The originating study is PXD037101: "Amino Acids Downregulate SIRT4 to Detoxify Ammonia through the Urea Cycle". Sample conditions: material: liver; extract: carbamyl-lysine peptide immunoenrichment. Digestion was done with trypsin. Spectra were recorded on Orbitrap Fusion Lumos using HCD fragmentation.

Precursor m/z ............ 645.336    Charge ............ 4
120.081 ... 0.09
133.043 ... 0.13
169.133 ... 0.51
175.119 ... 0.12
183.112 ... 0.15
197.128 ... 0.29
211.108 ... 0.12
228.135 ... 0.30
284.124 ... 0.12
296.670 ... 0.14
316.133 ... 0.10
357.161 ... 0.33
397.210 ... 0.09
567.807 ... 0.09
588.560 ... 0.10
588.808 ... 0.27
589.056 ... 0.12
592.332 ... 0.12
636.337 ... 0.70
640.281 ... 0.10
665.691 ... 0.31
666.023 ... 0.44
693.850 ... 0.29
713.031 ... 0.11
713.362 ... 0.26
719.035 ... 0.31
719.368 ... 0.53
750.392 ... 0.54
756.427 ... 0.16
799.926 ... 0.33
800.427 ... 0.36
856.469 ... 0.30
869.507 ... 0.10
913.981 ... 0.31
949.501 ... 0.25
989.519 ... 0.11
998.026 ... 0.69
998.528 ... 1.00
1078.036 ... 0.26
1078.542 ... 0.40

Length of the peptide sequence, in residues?
22 residues in total.

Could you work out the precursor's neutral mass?
With 1.00728 as the proton mass, (m/z − 1.00728) × 4 = 2577.315 Da.

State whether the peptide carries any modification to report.
Yes. Modification entry: carbamidomethylation on C5.

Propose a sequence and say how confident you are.
* INPVC(cam)PADLVIDHSIQVDFNRR (0.99)

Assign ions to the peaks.
120.081 Imm-F, 133.043 Imm-C(cam), 169.133 PV-CO internal, 175.119 y1, 197.128 PV internal, 211.108 b2-NH3, 228.135 b2, 284.124 PAD internal, 296.670 y4++, 357.161 PVC(cam) internal, 397.210 PADL internal, 567.807 y9++, 592.332 y4, 636.337 y10++, 640.281 PVC(cam)PAD internal, 665.691 y17+++, 666.023 y17+++ isotope, 693.850 y11++, 719.035 y18+++, 719.368 y18+++ isotope, 750.392 y12++, 799.926 y13++, 800.427 y13++ isotope, 856.469 y14++, 913.981 y15++, 949.501 y16++, 989.519 y17-NH3++, 998.026 y17++, 998.528 y17++ isotope, 1078.036 y18++, 1078.542 y18++ isotope